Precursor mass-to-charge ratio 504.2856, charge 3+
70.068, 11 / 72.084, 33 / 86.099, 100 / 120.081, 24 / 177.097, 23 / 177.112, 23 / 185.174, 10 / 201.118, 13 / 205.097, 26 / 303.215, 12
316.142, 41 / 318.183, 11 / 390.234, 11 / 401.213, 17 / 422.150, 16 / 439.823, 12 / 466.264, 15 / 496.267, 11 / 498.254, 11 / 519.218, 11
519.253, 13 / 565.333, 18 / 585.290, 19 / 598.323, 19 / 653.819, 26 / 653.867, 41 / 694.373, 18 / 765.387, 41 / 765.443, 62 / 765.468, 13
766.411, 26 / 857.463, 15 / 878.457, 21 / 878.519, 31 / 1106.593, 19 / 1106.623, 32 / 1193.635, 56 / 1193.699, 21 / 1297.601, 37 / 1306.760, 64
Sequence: GFLSDLIAEVYKR (0.99)
Calculated monoisotopic mass: 1509.8191 Da
Intensity explained: 52%
Bonds covered: 9 of 12
From protein: DNA-directed RNA polymerase subunit beta' (rpoC, A5VLL3)
Protein's organism: Limosilactobacillus reuteri
Order not fixed by the main ion series: G1-F2, D5-L6, K12-R13
Peak labels: Imm-L/I = 86.10; Imm-F = 120.08; a2 = 177.10; b2 = 205.10; y2 = 303.22; b3 = 318.18; y3 = 466.26; y4 = 565.33; y11^2 = 653.87; y5 = 694.37; y6 = 765.44; y7 = 878.52; y9 = 1106.62; y10 = 1193.64; y11 = 1306.76

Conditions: The sample: organism: Lactobacillus reuteri; strain: ATCC 23272; material: cell pellet; time: 60 h growth; medium: MRS broth, anaerobic. The protease here was trypsin. Spectrometer: TripleTOF 5600.